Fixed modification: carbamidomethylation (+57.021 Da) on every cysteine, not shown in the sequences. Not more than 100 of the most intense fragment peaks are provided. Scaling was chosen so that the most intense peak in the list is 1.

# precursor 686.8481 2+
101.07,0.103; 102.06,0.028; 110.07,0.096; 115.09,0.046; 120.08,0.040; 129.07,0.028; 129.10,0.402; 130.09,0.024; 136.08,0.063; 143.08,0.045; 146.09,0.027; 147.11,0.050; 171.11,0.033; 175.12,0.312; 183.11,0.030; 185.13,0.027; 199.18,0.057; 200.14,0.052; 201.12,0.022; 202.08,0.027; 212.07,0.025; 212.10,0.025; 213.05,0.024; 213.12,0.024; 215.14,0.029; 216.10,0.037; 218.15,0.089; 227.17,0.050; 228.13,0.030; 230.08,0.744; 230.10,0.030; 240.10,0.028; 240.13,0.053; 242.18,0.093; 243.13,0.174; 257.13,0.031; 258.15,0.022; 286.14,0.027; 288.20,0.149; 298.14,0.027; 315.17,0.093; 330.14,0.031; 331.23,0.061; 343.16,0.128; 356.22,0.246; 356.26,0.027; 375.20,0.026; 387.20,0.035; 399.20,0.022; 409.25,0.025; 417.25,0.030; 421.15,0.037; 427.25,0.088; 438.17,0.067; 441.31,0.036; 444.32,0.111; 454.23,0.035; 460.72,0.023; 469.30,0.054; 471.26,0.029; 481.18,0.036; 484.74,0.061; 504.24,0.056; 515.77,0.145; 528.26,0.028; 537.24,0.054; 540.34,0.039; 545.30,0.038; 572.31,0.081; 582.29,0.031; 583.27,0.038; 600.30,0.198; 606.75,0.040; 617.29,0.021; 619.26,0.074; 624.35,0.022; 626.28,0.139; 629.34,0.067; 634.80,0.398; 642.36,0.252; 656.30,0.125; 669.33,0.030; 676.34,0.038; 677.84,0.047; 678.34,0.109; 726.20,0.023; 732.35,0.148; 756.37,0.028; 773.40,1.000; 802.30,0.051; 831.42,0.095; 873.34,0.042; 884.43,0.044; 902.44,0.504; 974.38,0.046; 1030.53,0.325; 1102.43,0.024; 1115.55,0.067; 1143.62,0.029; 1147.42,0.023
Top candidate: DNIKEPMQEIR, very high, 99%
Modifications: none
Elemental formula: C57H97N17O20S
Calculated monoisotopic mass: 1371.6816 Da
Precursor error: -0.0 ppm
Explained intensity: 55%
Bonds covered: 10 of 10
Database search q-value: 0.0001
Precursor neutral mass: 1371.682 Da
Marked peaks: 175.12 y1; 288.20 y2; 417.25 y3; 545.30 y4; 676.34 y5; 773.40 y6; 387.20 y6^2; 902.44 y7; 1030.53 y8; 515.77 y8^2; 1143.62 y9; 572.31 y9^2; 629.34 y10^2; 230.08 b2; 343.16 b3; 471.26 b4; 600.30 b5; 756.37 y6-NH3; 884.43 y7-H2O; 212.07 b2-H2O; 213.05 b2-NH3; 454.23 b4-NH3; 582.29 b5-H2O; 583.27 b5-NH3; 202.08 a2; 315.17 a3; 677.84 precursor-H2O^2; 678.34 precursor-NH3^2; 200.14 internal-NI-CO; 215.14 internal-EI-CO; 228.13 internal-NI; 240.13 internal-KE-H2O; 242.18 internal-IK; 243.13 internal-EI; 258.15 internal-KE; 101.07 Imm-Q; 102.06 Imm-E

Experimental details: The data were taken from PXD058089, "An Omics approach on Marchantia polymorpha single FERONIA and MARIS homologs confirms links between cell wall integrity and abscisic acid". Sample species: Marchantia polymorpha. Conditions of this sample: run type: fraction series; material: thallus with rhizoids; pooled conditions: Tak-1, Tak-2, Mpfer-1, Mpmri-1; extract: strong cation exchange fractionation; fraction: SCX fraction 5. Cleavage enzyme: trypsin. Peptides were fragmented with HCD and the spectra were recorded on Q Exactive Plus.